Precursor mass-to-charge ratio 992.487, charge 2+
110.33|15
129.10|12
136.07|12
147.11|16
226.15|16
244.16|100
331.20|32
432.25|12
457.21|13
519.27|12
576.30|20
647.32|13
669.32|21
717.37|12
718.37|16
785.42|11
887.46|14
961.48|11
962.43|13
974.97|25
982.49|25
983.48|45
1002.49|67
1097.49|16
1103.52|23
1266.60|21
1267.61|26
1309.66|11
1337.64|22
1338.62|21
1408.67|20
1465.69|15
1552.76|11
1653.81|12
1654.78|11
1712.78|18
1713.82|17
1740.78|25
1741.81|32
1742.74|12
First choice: (+42.01)-REEIFGLDTYAAGSTSPK
Match confidence: medium
Observed mass: 1982.959 Da
Identified fragments: {"147.11": "y1", "244.16": "y2", "331.20": "y3", "432.25": "y4", "519.27": "y5", "576.30": "y6", "647.32": "y7", "718.37": "y8", "982.49": "y10", "1097.49": "y11", "1267.61": "y13", "457.21": "b3", "717.37": "b5", "887.46": "b7", "1002.49": "b8", "1103.52": "b9", "1266.60": "b10", "1337.64": "b11", "669.32": "b11++", "1408.67": "b12", "1465.69": "b13", "1653.81": "b15", "1740.78": "b16", "129.10": "y1-H2O", "226.15": "y2-H2O", "983.48": "p-H2O++", "136.07": "immonium Y"}

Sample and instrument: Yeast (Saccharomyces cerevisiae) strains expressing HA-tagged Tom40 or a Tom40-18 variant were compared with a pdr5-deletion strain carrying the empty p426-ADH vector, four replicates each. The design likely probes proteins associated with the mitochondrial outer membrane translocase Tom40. Sample conditions: organism: Saccharomyces cerevisiae. The digesting enzyme was trypsin. How were the ions fragmented? By HCD.